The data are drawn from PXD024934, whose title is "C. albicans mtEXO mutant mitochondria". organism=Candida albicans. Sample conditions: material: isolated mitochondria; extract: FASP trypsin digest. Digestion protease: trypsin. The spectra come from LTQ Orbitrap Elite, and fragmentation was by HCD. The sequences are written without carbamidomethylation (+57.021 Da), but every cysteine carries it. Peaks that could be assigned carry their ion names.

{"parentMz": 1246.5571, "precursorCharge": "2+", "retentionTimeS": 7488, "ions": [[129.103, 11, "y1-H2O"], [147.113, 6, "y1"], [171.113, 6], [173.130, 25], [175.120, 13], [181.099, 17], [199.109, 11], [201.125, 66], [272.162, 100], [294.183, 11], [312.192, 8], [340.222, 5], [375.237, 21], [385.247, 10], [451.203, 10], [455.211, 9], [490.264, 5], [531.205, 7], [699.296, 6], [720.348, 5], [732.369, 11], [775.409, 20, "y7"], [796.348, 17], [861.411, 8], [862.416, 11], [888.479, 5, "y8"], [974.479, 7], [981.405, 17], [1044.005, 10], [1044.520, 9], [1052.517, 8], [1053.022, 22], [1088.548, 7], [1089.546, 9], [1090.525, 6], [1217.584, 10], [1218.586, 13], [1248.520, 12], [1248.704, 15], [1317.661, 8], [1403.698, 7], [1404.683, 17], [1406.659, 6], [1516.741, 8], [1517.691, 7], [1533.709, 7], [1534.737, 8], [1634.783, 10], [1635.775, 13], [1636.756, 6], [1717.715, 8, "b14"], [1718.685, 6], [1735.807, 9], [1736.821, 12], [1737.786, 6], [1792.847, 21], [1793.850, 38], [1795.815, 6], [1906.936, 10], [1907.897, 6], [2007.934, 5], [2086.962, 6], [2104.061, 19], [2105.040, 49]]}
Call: KQYEDDETGEFMMLPTDMALK (low)
Precursor neutral mass: 2491.100 Da